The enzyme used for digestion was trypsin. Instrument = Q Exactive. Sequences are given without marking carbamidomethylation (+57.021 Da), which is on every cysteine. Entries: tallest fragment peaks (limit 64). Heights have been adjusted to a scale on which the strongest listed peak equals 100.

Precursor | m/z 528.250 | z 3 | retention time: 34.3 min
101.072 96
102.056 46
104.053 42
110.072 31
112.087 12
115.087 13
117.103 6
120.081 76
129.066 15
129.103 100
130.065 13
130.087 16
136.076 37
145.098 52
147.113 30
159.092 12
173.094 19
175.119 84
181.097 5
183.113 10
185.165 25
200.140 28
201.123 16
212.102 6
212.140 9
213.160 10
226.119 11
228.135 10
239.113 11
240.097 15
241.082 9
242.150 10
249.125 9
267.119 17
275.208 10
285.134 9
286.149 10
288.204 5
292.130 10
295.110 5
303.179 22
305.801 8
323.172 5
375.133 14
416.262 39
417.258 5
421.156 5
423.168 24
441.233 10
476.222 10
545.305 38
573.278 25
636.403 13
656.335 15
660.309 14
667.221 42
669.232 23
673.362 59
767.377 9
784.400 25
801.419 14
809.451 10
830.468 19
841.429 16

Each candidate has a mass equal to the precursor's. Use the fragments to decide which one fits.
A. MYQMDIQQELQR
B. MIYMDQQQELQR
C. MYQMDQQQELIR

A, that is, MYQMDIQQELQR. Matched b and y ions by option: 9 for A, 6 for B and 5 for C.

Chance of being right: 0.99
Matched peaks: imm Q 101.072; y1 175.119; y5 673.362; imm E 102.056; imm M 104.053; y3 416.262; y4 545.305; imm Y 136.076; y6-17 784.400; b3 423.168; b5 669.232; y2 303.179; a2 267.119; y5-17 656.335; y6 801.419; QMD internal 375.133; imm R-17 112.087; y2-17 286.149; b2 295.110